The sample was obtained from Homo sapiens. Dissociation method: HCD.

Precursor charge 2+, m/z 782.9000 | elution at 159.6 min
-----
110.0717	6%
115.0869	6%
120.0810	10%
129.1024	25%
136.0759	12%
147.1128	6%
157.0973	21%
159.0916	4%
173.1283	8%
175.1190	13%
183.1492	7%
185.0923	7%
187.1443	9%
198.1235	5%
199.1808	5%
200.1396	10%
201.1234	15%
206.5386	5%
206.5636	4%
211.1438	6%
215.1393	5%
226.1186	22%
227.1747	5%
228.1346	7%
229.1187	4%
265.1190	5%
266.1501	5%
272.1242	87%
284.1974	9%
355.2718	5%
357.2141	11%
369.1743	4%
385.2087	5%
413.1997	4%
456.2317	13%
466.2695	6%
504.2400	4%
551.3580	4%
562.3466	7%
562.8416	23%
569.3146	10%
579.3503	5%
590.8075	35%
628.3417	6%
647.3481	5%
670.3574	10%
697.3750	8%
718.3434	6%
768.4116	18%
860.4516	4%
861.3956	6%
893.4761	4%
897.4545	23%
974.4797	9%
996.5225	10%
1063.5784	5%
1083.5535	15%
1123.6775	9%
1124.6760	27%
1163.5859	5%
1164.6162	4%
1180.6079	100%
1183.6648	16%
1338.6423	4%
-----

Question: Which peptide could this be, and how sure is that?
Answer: GVDLPSVEAQLGSHR - 0.90

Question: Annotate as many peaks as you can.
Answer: 110.0717: imm. H, 129.1024: a2, 157.0973: b2, 175.1190: y1, 183.1492: internal-LP-CO, 185.0923: internal-PS, 201.1234: internal-DL-CO, 211.1438: internal-LP, 229.1187: internal-DL, 272.1242: b3, 357.2141: a4, 385.2087: b4, 456.2317: y4, 569.3146: y5, 590.8075: y11++, 647.3481: y12++, 697.3750: y6, 768.4116: y7, 897.4545: y8, 996.5225: y9, 1083.5535: y10, 1163.5859: y11-NH3, 1180.6079: y11

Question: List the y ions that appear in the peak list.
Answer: y1, y4, y5, y6, y7, y8, y9, y10, y11 and y12.